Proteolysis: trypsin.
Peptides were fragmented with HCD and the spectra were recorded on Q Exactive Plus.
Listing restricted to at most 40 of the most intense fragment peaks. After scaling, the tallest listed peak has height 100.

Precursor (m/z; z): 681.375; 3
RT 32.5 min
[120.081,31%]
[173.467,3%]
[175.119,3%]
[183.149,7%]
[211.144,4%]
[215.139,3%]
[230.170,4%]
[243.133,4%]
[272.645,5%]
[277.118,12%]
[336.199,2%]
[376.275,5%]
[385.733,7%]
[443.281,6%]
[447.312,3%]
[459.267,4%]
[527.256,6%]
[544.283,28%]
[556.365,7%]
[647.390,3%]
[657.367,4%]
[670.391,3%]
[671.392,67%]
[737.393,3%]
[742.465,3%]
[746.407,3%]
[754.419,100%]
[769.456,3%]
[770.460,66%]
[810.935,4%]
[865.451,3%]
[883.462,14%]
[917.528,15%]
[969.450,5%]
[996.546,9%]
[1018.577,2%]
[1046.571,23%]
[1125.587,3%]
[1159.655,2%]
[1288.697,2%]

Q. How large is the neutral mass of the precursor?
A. 2041.103 Da, where the mass equals 3 times (m/z − 1.00728).

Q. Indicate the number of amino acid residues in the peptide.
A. 17 residues long.

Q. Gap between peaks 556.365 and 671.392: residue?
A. The residue matching the gap of 115.027 is aspartate (D), residue mass 115.027.

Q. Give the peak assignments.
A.
ion	m/z
imm(F)	120.081
y1	175.119
internal PL-CO	183.149
internal PL	211.144
internal EL-CO	215.139
tag ion	230.170
internal EL	243.133
y5(2+)	272.645
internal FE	277.118
b3	443.281
y5-NH3	527.256
y5	544.283
b4	556.365
y6	657.367
b5	671.392
y7-NH3	737.393
a6	742.465
y7	754.419
b6	770.460
y8-H2O	865.451
y8	883.462
b7	917.528
y9	996.546
a8	1018.577
b8	1046.571
y10	1125.587
b9	1159.655
b10	1288.697

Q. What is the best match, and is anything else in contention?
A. [+229.1629]-AAALDVFELEPLPANSR, probability 0.99

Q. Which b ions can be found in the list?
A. b3, b4, b5, b6, b7, b8, b9 and b10.

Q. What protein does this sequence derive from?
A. D-isomer specific 2-hydroxyacid dehydrogenase NAD-binding domain-containing protein (CTHT_0073900, G0SHZ2, Chaetomium thermophilum), residues 289 to 305.

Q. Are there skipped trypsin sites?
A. Zero.